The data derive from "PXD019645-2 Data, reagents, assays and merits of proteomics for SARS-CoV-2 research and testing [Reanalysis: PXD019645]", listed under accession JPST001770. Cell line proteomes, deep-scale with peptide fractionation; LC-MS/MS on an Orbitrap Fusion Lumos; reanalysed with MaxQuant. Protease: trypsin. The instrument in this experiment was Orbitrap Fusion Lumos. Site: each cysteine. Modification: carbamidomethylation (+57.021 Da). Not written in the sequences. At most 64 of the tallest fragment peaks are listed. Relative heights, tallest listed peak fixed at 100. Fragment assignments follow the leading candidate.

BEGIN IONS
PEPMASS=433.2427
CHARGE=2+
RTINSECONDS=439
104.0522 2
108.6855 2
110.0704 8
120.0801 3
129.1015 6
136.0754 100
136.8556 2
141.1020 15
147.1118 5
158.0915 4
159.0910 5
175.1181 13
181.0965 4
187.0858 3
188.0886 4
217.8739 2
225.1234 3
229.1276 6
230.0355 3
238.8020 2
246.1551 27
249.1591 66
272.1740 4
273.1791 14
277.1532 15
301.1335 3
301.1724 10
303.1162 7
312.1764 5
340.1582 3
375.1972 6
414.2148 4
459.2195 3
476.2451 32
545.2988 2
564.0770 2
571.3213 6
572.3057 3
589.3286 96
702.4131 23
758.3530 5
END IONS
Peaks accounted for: y1 at 175.12, y2 at 246.16, y3 at 375.20, y4 at 476.25, y5 at 589.33, y6 at 702.41, b2 at 277.15, y1-NH3 at 158.09, y2-NH3 at 229.13, y4-NH3 at 459.22, y5-H2O at 571.32, y5-NH3 at 572.31, a2 at 249.16, Imm-Y at 136.08
Interpretation: YLLTEAR (50%); alternatively YIITEAR (50%)
These differ only by I and L, which have the same mass.